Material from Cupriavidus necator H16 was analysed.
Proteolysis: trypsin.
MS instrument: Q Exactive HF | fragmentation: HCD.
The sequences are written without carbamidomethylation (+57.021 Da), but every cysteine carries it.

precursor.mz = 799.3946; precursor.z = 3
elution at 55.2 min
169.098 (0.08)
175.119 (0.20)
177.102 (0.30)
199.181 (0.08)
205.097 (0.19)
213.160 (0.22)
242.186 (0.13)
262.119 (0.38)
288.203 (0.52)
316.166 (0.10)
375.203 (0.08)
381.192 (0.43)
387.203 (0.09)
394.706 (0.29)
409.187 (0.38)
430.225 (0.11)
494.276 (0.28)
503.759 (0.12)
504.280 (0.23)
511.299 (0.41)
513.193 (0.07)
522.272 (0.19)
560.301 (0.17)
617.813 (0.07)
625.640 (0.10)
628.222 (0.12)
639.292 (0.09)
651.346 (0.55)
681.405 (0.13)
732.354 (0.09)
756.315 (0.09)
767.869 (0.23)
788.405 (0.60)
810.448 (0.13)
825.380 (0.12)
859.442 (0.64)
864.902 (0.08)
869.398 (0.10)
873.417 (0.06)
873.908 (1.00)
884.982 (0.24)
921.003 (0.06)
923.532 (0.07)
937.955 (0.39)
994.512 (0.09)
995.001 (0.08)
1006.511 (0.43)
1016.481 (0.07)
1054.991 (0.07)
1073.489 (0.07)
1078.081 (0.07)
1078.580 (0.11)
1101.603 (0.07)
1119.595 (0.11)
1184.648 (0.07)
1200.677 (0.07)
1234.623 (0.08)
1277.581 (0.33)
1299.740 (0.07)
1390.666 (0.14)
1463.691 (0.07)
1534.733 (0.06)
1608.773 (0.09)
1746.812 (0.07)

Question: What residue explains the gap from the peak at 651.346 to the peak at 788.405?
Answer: Subtraction gives 137.059, which matches the residue mass of histidine (H) (137.059).

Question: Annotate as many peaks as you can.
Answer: y1 +R = 175.119 | y2 +I = 288.203 | y4 +SE = 504.280 | y5 +F = 651.346 | y6 +H = 788.405 | y6 2+ = 394.706 | y7 +A = 859.442 | y7 2+ = 430.225 | y8 +F = 1006.511 | y8 2+ = 503.759 | y9 +L = 1119.595 | y9 2+ = 560.301 | y10 +D = 1234.623 | y10 2+ = 617.813 | y13 +GGD = 1463.691 | y13 2+ = 732.354 | y14 +A = 1534.733 | y14 2+ = 767.869 | y15 2+ +D = 825.380 | y16 +P = 1746.812 | y16 2+ = 873.908 | y17 2+ +K = 937.955 | b2 +GF = 205.097 | b3 +G = 262.119 | b4 +F = 409.187 | b5 +I = 522.272 | b13 = 1277.581 | b13 2+ = 639.292 | b14 +L = 1390.666 | b16 +FA = 1608.773 | b17 2+ +H = 873.417 | b20 2+ +FSE = 1054.991 | b17-NH3 2+ = 864.902 | a2 = 177.102 | a4 = 381.192 | a5 = 494.276 | int(IK) = 242.186 | int(PDAGGD) = 513.193

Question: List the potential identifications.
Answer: GFGFIKPDAGGDDLFAHFSEIR - high
Likely co-fragmented peptide: LLGEFNLEGIPPAAR [z=2] - y5 = 511.299 | y7 = 681.405 | y8 = 810.448 | y9 = 923.532 | y11 = 1184.648